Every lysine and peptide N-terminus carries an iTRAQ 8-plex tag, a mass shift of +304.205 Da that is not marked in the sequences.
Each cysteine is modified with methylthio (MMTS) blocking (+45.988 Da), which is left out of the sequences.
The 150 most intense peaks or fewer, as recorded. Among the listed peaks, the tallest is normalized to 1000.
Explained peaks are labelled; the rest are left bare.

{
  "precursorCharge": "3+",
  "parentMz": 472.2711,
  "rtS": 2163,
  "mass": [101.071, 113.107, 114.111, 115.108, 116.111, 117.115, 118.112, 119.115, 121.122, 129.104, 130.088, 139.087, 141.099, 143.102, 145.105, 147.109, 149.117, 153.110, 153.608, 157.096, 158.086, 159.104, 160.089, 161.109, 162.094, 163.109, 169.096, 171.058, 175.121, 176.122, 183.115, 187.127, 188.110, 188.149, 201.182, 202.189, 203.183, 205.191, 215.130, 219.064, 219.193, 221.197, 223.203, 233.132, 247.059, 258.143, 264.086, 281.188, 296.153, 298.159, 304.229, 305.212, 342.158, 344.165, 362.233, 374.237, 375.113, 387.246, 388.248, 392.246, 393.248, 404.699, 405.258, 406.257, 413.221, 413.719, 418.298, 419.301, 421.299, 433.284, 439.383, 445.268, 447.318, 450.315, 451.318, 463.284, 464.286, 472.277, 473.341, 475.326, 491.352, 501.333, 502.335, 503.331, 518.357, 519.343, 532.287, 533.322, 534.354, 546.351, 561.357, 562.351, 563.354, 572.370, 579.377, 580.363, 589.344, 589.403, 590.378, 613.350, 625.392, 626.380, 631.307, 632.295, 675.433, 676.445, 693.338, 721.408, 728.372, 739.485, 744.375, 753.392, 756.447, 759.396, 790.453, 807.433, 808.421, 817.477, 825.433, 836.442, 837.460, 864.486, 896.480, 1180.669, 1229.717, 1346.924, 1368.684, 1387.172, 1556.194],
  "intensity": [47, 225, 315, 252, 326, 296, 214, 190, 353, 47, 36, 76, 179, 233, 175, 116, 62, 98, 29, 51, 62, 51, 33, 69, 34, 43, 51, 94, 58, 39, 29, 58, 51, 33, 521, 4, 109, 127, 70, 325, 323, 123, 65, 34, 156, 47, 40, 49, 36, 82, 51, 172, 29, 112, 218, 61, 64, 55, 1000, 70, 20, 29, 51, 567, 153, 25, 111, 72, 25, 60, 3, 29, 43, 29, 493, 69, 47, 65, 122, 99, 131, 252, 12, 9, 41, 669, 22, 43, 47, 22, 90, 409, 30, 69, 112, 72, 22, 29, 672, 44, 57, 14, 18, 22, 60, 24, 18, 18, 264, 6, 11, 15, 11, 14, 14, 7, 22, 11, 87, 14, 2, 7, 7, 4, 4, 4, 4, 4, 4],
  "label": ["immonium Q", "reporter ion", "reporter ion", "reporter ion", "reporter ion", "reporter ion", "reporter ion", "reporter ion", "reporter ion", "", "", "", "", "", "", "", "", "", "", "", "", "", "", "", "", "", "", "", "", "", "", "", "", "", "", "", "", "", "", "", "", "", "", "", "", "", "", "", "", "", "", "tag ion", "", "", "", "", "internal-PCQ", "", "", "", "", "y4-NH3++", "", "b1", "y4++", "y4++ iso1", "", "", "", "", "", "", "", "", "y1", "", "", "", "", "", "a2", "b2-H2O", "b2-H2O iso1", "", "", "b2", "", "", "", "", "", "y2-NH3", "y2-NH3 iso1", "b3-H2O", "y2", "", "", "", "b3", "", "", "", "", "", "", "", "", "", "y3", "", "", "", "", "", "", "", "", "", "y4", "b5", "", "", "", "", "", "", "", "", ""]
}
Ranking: {"TIAPCQK": "secure, 99%"}
Matched intensity: 47% | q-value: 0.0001 | Protein: Stress-70 protein, mitochondrial (HSPA9, P38646) | Location: 362-368 | Species: Homo sapiens | Measured neutral mass: 1413.791 Da | Residues whose order the peaks leave open: none

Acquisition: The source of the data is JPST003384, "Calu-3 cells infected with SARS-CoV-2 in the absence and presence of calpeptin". Derived from Homo sapiens. Experimental condition: strain: Calu-3; material: cells. Proteolytic enzyme: trypsin. Tandem mass spectra were obtained on TripleTOF 5600.